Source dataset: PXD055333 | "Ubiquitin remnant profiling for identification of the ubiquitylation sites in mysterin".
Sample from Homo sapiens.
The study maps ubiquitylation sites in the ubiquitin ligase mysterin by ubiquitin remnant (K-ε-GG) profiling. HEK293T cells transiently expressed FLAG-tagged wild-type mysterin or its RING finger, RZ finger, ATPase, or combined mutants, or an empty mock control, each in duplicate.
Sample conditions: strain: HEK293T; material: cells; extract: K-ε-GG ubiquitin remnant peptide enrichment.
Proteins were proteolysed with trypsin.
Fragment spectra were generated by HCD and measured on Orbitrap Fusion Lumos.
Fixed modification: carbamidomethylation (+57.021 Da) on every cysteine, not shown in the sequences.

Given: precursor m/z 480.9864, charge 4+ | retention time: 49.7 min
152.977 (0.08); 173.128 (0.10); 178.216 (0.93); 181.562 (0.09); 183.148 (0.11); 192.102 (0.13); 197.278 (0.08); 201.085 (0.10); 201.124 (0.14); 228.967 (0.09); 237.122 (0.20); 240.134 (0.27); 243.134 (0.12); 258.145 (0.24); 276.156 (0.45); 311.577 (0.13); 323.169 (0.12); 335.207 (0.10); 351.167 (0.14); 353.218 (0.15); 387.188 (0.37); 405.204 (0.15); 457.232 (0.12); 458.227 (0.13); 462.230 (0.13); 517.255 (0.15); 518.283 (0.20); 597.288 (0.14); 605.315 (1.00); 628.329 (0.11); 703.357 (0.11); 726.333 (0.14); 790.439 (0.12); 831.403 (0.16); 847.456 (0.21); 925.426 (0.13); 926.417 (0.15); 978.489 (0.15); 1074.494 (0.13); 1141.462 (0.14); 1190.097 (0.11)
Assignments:
  276.156 y2
  405.204 y3
  518.283 y4
  605.315 y5
  847.456 y6
  978.489 y7
  628.329 b5
  1074.494 b9
  258.145 y2-H2O
  387.188 y3-H2O
  240.134 b2-NH3
  353.218 b3-NH3
  726.333 b6-NH3
  925.426 b8-H2O
  926.417 b8-NH3
  173.128 internal SL-CO
  201.085 internal AE
  201.124 internal SL
  243.134 internal LE
Top candidate: QKLEEDAEMK(+114.04)SLEEK
P(correct): 0.99
Molecular formula: C79H133N21O32S; Intensity explained: 55%; Backbone bonds with an ion: 7 of 14; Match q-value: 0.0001; Species: Homo sapiens; Measured neutral mass: 1919.916 Da; Residues the ladder does not order: Q1-E5, D6-E8, E14-K15